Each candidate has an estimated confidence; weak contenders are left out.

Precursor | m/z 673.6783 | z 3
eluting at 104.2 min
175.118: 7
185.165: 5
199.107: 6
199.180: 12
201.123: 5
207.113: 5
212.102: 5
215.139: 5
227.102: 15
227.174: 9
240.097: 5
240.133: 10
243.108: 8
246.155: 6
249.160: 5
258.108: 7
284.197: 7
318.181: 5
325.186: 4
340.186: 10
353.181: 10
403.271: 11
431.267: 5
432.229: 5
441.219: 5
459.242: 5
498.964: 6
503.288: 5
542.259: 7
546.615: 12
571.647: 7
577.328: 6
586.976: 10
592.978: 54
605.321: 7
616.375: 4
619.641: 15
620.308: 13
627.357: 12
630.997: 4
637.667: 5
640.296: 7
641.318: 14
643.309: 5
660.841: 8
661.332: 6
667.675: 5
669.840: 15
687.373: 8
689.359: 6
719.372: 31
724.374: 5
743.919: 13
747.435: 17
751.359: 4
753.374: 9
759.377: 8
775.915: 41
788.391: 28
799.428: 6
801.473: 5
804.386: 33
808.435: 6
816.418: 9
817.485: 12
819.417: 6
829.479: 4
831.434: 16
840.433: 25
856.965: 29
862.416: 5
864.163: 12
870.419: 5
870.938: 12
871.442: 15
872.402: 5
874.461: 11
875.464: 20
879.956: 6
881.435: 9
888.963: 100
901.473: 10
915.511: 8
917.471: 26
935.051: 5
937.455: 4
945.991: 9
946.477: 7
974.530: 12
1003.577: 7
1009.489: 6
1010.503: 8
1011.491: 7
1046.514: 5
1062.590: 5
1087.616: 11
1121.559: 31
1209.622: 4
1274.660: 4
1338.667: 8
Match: GANPELVEM(+15.99)FNKGLENIK (prob. 0.99)
Modified residues: oxidation on M9
Formula: C88H143N23O29S
Protein match: Transporter substrate-binding domain-containing protein (WMQ36_16175, A0ABV1D9S9)
Observed mass: 2018.013 Da
Order not fixed by the main ion series: G1-A2, K12-G13, E15-K18
Matched peaks: 243.108 [b3]; 340.186 [internal PEL]; 503.288 [y4]; 592.978 [y15^3+]; 605.321 [y10^2+]; 616.375 [y5]; 660.841 [y11-18^2+]; 661.332 [y11-17^2+]; 667.675 [precursor-18^3+]; 669.840 [y11^2+]; 687.373 [y12-64^2+]; 719.372 [y12^2+]; 743.919 [y13-64^2+]; 775.915 [y13^2+]; 801.473 [y7]; 808.435 [y14-64^2+]; 831.434 [y14-18^2+]; 840.433 [y14^2+]; 856.965 [y15-64^2+]; 879.956 [y15-18^2+]; 888.963 [y15^2+]; 915.511 [y8]; 937.455 [y16-17^2+]; 945.991 [y16^2+]; 1062.590 [y9]; 1209.622 [y10]; 1338.667 [y11]

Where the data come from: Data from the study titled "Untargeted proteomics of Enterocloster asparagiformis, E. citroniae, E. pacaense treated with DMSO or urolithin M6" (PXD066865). Experimental condition: material: cell lysate; treatment: vehicle (DMSO); time: 4 h. The digestion used trypsin. Source instrument: Orbitrap Fusion.